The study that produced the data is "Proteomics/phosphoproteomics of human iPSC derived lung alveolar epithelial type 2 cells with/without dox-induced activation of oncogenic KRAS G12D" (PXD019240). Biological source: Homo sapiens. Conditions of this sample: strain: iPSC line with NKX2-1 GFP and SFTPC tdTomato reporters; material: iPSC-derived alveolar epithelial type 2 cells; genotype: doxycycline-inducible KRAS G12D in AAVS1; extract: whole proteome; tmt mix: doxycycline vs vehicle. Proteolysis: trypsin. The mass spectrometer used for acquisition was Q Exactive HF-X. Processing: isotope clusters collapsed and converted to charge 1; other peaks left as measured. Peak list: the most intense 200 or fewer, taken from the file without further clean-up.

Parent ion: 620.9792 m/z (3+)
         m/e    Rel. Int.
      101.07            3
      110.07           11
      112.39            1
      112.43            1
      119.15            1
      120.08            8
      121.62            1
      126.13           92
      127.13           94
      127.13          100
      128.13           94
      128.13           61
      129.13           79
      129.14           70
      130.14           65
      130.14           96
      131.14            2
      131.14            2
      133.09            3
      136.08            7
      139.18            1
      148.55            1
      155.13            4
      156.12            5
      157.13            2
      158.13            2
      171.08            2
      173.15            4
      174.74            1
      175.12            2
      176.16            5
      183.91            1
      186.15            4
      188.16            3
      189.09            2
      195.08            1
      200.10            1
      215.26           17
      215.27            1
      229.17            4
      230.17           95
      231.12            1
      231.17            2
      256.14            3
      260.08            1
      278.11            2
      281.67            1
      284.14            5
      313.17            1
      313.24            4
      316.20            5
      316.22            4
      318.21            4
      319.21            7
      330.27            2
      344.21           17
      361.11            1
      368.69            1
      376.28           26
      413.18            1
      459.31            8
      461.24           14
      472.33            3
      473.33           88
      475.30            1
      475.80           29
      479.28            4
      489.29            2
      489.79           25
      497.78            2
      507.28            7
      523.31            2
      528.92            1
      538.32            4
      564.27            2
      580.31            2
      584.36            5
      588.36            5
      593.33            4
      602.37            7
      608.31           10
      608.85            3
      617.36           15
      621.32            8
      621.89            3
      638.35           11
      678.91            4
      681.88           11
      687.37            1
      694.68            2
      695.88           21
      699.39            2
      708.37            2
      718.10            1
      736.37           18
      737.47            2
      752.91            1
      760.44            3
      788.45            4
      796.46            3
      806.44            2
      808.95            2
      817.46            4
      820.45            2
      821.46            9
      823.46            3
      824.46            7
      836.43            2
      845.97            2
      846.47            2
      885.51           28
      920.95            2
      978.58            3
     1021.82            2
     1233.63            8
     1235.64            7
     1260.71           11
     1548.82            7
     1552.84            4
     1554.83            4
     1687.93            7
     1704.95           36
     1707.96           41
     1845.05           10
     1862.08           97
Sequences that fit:
1. [TMT6plex]-AC[Carbamidomethyl]FQVGTSEEM[Oxidation]K[TMT6plex] (fairly confident, 90%)
PTMs: a TMT 6/10/11-plex tag on the N-terminus, carbamidomethylation on C2, oxidation on M11 and a TMT 6/10/11-plex tag on K12 | Formula: C73[13C]8H131N17[15N]2O26S2 | Calculated monoisotopic mass: 1859.9163 Da | Backbone bonds with an ion: 5 of 11 | Protein match: Nuclear pore complex protein Nup214 (NUP214, P35658) | Location: 727-738 | Neutral mass: 1859.916 Da | Order not fixed by the main ion series: A1-C2, V5-E10
Assignments:
127.13 reporter ion
130.14 reporter ion
230.17 cleaved tag
127.13 reporter ion
128.13 reporter ion
126.13 reporter ion
129.13 reporter ion
129.14 reporter ion
130.14 reporter ion
128.13 reporter ion
376.28 y1
736.37 b4
461.24 b2
608.31 b3
459.31 y2-CH4SO
120.08 immonium F
588.36 y3-CH4SO
101.07 immonium Q
131.14 reporter ion
131.14 reporter ion
523.31 y2
708.37 a4
580.31 a3
231.17 cleaved tag isotope